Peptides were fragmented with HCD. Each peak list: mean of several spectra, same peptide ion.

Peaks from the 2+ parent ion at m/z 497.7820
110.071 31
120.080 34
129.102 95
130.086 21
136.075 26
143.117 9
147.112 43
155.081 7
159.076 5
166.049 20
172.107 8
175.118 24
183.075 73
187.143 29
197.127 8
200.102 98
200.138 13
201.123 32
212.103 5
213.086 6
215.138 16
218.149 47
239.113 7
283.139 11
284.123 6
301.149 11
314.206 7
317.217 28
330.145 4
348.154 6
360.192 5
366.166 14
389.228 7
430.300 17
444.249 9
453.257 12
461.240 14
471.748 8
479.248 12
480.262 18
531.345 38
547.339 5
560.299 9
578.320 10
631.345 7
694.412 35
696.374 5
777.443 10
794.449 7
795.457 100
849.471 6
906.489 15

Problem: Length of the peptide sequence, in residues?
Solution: Length: 9 residues.

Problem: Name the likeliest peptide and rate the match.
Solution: AQTF(ox)TLVAK 0.99

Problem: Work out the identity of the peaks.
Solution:
y(1): 147.112
y(2): 218.149
y(3): 317.217
y(4): 430.300
y(5): 531.345
y(6): 694.412
y(7): 795.457
b(2): 200.102
b(3): 301.149
y(1)-H2O: 129.102
y(1)-NH3: 130.086
y(2)-H2O: 200.138
y(2)-NH3: 201.123
y(7)-H2O: 777.443
y(7)-H2O²⁺: 389.228
y(8)-NH3: 906.489
y(8)-H2O²⁺: 453.257
b(2)-NH3: 183.075
b(3)-H2O: 283.139
b(3)-NH3: 284.123
a(2): 172.107
TL-CO internal: 187.143
TL-H2O internal: 197.127
TL internal: 215.138
TLV internal: 314.206
TF(ox)T-H2O internal: 348.154
TF(ox)T internal: 366.166
TF(ox)TL internal: 479.248
imm F: 120.080

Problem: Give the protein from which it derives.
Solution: Thiol peroxidase (tpx, P0A862), residues 25 to 33.

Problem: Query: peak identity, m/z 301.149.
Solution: The annotation at m/z 301.149 is b(3), which stands for the first 3 residues (AQT), charge 1+.

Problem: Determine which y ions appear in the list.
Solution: y1, y2, y3, y4, y5, y6 and y7.

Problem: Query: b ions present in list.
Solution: b2 and b3.